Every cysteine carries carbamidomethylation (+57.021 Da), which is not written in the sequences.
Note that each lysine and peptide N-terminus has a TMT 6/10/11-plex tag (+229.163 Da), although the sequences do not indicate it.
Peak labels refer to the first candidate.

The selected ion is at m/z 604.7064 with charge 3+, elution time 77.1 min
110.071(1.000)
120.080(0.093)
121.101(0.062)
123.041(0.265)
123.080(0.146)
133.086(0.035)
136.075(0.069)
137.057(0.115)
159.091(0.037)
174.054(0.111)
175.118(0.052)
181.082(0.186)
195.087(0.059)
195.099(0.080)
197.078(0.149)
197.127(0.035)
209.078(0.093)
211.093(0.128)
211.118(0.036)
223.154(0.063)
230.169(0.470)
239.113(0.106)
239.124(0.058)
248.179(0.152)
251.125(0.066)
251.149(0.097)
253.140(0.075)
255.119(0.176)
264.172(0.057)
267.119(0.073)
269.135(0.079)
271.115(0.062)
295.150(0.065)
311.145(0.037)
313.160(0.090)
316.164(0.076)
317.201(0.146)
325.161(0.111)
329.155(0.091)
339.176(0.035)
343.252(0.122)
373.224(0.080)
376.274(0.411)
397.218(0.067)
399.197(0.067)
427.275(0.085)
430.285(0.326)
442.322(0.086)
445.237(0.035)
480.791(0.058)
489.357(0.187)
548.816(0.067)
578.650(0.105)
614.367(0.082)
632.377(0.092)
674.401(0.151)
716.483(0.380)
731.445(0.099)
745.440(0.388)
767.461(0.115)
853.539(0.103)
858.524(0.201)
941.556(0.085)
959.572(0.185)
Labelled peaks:
110.071,Imm-H
120.080,Imm-F
211.118,int(TH-CO)
223.154,int(HL-CO)
230.169,intact tag
239.113,int(TH)
251.149,int(HL)
316.164,int(PFA)
317.201,b1
376.274,y1
427.275,y5(2+)
430.285,b2
489.357,y2
548.816,b8(2+)
674.401,b4
716.483,y4
745.440,b5
853.539,y5
858.524,b6
941.556,b7-H2O
959.572,b7
First choice: SLPFALTHLNLK [0.99]
Mods: only the fixed ones
Calculated monoisotopic mass: 1811.1075 Da
Mass error: -5.6 ppm
Bond coverage: 9 of 11
From protein: Protein scribble homolog (Scrib, Q80U72)
Taxon: Mus musculus
Stretches of unproven order: P3-F4, L9-N10

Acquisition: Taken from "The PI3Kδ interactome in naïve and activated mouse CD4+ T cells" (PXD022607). The sample comes from Mus musculus. Sample conditions: material: CD4+ T cell blasts; extract: streptavidin affinity purification; mixed: p110δ-AviTag vs control pull-down, unstimulated vs TCR-stimulated. Protein digestion was performed with trypsin. The instrument in this experiment was Q Exactive Plus; ions were fragmented by HCD.